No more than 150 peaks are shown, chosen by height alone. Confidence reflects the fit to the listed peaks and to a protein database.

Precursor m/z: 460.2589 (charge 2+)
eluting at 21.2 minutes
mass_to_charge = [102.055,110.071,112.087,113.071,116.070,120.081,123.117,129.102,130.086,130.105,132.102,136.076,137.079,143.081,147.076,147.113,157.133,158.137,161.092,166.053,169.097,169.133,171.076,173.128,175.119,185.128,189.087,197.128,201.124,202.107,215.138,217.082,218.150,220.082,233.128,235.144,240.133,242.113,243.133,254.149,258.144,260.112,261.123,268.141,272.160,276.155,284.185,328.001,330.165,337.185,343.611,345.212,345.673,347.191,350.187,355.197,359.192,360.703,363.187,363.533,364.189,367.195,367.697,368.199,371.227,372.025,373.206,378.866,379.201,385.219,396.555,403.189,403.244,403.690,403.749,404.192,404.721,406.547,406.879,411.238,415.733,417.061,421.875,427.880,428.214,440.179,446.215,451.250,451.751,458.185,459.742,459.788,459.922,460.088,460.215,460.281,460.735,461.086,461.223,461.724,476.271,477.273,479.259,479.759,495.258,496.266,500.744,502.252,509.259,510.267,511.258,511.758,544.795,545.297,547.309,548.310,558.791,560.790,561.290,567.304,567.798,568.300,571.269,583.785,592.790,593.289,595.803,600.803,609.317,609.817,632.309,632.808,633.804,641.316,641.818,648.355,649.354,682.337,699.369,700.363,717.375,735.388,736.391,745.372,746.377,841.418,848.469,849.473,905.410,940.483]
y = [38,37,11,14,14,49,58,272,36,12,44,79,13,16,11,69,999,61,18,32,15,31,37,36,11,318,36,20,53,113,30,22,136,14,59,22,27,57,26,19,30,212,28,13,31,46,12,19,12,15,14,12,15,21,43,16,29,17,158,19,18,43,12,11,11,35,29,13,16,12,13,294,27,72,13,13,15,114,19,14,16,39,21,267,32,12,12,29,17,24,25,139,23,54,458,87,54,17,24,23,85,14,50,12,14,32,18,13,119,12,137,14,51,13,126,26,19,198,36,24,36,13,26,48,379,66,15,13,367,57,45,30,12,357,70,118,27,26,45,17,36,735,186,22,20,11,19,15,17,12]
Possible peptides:
1. ALSTALSEK (99%)
Elemental formula: C39H70N10O15; Precursor mass error: +1.1 ppm; Cleavages seen: 8 of 8; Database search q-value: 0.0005; Precursor neutral mass: 918.503 Da; Residues whose order the peaks leave open: none
Peak labels:
102.055 immonium E
129.102 y1-H2O
130.086 y1-NH3
130.105 y1-H2O M+1
147.113 y1
157.133 a2
158.137 a2 M+1
185.128 b2
254.149 b3-H2O
258.144 y2-H2O
272.160 b3
276.155 y2
330.165 internal LSE
345.212 a4
355.197 b4-H2O
359.192 y7-H2O 2+
363.187 y3
364.189 y3 M+1
373.206 b4
415.733 y8-H2O 2+
451.250 p-H2O 2+
451.751 p-H2O 2+ M+1
476.271 y4
477.273 y4 M+1
547.309 y5
548.310 y5 M+1
648.355 y6
649.354 y6 M+1
717.375 y7-H2O
735.388 y7
736.391 y7 M+1
848.469 y8
849.473 y8 M+1

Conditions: The sample was taken from Homo sapiens. Sample conditions: strain: LP-1; material: cell line MHC class I immunopeptides; extract: 35% acetonitrile C18 elution. There was no protease digestion in this experiment. Instrument: Q Exactive; fragmentation: HCD.